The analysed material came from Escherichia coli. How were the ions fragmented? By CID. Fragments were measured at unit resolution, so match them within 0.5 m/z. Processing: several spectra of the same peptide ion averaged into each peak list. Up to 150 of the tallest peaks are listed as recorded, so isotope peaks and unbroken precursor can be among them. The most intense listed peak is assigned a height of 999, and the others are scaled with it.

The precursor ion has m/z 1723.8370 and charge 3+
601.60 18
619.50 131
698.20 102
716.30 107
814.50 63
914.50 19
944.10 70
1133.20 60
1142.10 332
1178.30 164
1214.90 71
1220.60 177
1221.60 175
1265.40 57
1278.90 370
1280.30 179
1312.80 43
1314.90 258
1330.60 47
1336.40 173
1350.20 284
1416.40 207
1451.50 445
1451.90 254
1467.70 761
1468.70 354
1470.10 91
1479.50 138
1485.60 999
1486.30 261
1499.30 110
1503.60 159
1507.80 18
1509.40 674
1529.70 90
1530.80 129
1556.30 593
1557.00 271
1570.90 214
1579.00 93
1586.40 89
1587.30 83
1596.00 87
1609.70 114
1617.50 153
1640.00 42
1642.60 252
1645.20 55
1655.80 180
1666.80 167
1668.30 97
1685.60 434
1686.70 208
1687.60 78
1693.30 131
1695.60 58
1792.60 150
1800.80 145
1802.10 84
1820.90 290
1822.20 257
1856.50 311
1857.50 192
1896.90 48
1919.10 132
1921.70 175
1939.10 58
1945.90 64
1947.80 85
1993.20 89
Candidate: DVMDALAPTGPVYQAGTLSGNPIAMAAGFAC[Carbamidomethyl]LNEVAQPGVHETLDELTTR (0.90)
Calculated mass: 5168.4893 Da
Matched intensity: 51%
Source protein: Glutamate-1-semialdehyde 2,1-aminomutase (hemL, P23893)
Protein positions: 281-330
Taxon: Escherichia coli
Residues the ladder does not order: D1-L6, P8-T9, G10-Y13, T17-L18, S19-N21, P22-I23, A27-V35, P38-D45, E46-R50
Peaks accounted for:
y5	619.50
b7-H2O	698.20
b7	716.30
b9	914.50
y26 3+	944.10
b13-H2O	1312.80
y24 2+	1314.90
b13	1330.60
y25 2+	1350.20
y27 2+	1451.50
y13	1467.70
y13 isotope	1468.70
y43 3+	1485.60
y44 3+	1509.40
b15	1529.70
y29 2+	1556.30
y14	1596.00
y15	1666.80
y32 2+ or y49 3+	1685.60
y34 2+	1792.60
b18	1800.80
y35 2+	1820.90
y36 2+	1856.50
y38-H2O 2+	1993.20